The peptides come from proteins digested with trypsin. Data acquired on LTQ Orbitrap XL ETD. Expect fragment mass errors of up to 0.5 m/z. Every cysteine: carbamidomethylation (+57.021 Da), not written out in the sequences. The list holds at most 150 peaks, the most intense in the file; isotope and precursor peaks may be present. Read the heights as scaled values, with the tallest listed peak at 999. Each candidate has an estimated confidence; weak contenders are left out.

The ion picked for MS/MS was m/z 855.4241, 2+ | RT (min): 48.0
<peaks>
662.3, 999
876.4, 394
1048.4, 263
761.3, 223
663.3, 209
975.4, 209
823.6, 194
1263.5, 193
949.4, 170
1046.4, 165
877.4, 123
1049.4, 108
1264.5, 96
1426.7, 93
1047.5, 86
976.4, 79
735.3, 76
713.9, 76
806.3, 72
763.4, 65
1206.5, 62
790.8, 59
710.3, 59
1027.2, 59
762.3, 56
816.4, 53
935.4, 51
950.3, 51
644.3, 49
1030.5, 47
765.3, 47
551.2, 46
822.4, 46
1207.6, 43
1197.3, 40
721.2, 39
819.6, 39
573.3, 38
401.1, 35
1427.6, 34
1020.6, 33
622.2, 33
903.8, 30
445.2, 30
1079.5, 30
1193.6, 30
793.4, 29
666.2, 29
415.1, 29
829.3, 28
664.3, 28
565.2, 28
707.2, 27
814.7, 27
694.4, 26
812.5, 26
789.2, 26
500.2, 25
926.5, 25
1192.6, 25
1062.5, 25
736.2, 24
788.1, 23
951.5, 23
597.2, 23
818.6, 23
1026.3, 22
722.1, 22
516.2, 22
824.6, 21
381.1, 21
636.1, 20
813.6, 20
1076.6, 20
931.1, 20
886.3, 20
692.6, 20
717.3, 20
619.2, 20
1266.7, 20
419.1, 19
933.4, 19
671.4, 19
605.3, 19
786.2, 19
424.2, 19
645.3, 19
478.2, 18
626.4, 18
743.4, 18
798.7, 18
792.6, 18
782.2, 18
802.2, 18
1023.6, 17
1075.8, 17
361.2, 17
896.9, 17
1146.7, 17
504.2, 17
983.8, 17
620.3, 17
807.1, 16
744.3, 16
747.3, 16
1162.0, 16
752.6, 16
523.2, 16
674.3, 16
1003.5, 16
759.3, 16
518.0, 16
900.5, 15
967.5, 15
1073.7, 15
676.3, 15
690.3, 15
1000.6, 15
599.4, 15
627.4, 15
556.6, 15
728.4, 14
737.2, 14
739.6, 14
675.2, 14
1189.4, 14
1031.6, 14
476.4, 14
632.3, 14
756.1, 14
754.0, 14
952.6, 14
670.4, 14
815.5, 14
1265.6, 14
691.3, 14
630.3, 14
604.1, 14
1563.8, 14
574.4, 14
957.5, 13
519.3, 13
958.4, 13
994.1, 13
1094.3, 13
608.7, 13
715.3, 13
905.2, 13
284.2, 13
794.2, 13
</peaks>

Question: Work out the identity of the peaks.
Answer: 565.2 y_5; 662.3 y_6; 761.3 y_7; 876.4 y_8; 975.4 y_9; 1046.4 y_10; 1206.5 y_11; 1263.5 y_12; 1426.7 y_13; 763.4 y_14++; 735.3 b_7; 949.4 b_9; 1048.4 b_10; 644.3 y_6-H2O; 816.4 b_8-H2O; 1030.5 b_10-H2O; 645.3 y_6-H2O isotope; 663.3 y_6 isotope; 736.2 b_7 isotope; 762.3 y_7 isotope; 877.4 y_8 isotope; 950.3 b_9 isotope; 976.4 y_9 isotope; 1031.6 b_10-H2O isotope; 1047.5 y_10 isotope; 1049.4 b_10 isotope; 1207.6 y_11 isotope; 1264.5 y_12 isotope; 1427.6 y_13 isotope

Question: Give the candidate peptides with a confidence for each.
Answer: IAVYGCAVDVPSTETK
Probability: 99%

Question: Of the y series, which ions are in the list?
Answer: y5, y6, y7, y8, y9, y10, y11, y12, y13 and y14.

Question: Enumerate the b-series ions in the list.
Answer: b7, b9 and b10.